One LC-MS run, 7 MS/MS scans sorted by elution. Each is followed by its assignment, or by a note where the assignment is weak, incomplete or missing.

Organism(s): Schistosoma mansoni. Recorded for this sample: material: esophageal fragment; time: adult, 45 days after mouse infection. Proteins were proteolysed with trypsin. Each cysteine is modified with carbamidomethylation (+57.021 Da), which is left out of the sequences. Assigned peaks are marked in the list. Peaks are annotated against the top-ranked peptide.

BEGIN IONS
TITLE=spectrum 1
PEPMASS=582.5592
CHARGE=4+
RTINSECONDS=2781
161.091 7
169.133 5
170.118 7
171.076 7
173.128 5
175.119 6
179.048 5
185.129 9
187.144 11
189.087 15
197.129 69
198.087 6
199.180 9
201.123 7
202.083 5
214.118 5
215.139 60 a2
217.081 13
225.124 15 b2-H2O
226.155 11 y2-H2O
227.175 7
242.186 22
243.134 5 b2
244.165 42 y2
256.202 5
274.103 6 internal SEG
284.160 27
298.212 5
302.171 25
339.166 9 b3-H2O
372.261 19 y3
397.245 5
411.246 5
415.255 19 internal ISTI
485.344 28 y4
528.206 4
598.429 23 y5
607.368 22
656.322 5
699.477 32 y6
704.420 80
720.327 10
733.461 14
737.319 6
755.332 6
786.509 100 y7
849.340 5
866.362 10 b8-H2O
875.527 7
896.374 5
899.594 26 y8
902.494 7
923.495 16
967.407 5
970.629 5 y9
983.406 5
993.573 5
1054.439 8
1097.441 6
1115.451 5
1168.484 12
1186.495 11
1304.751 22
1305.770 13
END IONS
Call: EINSSDHTISEGSAISTILKPK 90%
Matched intensity: 42%; Backbone bonds with an ion: 9 of 21; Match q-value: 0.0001; Order not shown by the fragments: E1-I2, N3-S13, P21-K22
Looks chimeric with: STITSTDYGLPPVVHR (3+), giving y1 175.119, b2 189.087, b3 302.171, y3 411.246, y5 607.368, y6 704.420

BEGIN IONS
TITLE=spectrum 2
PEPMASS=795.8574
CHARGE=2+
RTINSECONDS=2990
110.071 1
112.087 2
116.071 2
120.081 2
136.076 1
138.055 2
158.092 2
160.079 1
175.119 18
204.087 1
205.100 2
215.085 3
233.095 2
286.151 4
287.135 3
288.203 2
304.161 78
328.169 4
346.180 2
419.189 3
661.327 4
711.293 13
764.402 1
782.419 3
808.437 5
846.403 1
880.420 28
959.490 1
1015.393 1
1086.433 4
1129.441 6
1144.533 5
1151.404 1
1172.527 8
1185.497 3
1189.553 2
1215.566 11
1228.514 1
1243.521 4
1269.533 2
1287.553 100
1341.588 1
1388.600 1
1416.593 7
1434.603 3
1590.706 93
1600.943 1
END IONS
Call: no reliable match

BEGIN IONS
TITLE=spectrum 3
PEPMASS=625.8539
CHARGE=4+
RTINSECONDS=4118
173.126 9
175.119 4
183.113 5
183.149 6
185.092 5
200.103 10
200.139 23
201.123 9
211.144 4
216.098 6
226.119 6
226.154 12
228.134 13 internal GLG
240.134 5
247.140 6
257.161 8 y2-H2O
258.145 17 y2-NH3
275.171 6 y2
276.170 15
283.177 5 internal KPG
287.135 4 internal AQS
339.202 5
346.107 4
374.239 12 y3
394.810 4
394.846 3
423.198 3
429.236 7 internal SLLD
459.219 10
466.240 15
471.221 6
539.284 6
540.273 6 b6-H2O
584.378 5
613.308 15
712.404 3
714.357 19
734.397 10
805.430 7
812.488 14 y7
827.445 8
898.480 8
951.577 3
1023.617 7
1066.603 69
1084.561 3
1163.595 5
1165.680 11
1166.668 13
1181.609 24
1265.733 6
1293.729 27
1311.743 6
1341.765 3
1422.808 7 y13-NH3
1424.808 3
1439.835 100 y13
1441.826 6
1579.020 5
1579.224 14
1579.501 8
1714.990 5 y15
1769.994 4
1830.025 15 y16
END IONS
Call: TGAQSLLDFKPGLGFRPLLDVQK 90%
Matched intensity: 31%; Backbone bonds with an ion: 6 of 22; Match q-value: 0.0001; Order not shown by the fragments: T1-L7, F9-K10, P11-R16, P17-D20, Q22-K23

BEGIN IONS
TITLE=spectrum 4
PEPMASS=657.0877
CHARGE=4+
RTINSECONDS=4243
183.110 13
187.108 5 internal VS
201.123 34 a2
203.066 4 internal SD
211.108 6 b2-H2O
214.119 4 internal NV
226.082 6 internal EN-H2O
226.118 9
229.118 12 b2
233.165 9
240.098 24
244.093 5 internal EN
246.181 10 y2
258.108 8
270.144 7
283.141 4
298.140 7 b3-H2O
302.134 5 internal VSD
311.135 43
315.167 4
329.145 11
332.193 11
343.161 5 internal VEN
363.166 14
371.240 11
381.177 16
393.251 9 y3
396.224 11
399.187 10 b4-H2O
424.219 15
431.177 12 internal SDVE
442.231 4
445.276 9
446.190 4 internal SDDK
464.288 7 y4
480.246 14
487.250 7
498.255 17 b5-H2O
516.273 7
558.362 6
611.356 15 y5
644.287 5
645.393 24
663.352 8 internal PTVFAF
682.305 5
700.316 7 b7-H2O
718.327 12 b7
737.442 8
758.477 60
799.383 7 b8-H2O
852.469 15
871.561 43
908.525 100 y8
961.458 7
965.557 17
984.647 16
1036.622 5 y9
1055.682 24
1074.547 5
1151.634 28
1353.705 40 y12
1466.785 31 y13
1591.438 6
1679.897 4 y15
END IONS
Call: EVSTVSDVENVLSDDKPTVFAFVK 99%
Matched intensity: 43%; Backbone bonds with an ion: 11 of 23; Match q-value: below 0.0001; Order not shown by the fragments: E1-V2, S3-D7, V8-E9, N10-V11, S13-D15, P17-V19, V23-K24
Looks chimeric with: EQALILSLLNAK (2+), giving b2 258.108, b3 329.145, y3 332.193, b4 442.231, y4 445.276, y5 558.362, y6 645.393, y7 758.477, y8 871.561, y9 984.647, y10 1055.682

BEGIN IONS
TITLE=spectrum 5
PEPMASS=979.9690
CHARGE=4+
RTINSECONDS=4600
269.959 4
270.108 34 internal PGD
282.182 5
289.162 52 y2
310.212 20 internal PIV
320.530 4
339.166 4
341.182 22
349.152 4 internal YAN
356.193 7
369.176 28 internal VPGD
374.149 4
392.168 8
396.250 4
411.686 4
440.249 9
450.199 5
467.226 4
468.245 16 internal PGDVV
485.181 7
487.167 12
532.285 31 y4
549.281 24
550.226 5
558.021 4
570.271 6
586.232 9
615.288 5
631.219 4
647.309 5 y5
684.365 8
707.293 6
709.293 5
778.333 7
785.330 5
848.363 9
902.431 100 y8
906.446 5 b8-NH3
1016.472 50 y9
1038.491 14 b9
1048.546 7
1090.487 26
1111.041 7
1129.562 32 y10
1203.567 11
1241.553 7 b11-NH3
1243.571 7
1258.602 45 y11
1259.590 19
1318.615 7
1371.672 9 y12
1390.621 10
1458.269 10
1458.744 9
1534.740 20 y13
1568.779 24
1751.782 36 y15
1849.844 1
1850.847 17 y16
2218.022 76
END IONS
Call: FIYANNSIDYGMPIVPGDVVGCYLEINPSADKDNR 90%
Matched intensity: 56%; Backbone bonds with an ion: 12 of 34; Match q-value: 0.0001; Order not shown by the fragments: F1-D9, Y10-V19, G21-C22, P28-A30, K32-D33, N34-R35

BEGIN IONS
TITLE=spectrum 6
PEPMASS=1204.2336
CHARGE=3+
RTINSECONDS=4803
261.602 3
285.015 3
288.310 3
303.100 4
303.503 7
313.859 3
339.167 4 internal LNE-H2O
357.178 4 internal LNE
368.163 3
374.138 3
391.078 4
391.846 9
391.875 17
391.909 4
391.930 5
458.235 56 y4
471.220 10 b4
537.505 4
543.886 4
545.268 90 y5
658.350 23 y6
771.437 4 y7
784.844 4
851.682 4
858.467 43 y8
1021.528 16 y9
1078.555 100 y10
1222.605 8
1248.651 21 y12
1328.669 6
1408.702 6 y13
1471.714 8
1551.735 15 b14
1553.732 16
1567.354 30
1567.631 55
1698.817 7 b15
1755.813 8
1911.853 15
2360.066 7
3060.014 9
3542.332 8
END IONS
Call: NLNELGM(ox)ELLHEAAFGTSDSGCGLGYSLISPADR 85%
Matched intensity: 61%; Backbone bonds with an ion: 12 of 33; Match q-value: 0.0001; Order not shown by the fragments: N1-E4, L5-A14, G16-G21, G23-L24, P31-R34

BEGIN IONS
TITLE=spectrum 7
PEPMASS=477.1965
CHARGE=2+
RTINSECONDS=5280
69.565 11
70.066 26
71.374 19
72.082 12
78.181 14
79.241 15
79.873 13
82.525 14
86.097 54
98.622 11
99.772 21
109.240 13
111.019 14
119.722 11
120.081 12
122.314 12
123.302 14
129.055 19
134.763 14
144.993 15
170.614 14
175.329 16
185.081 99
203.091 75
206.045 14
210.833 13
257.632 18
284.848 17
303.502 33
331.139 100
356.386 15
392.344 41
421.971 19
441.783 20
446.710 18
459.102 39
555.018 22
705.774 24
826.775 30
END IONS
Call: no reliable match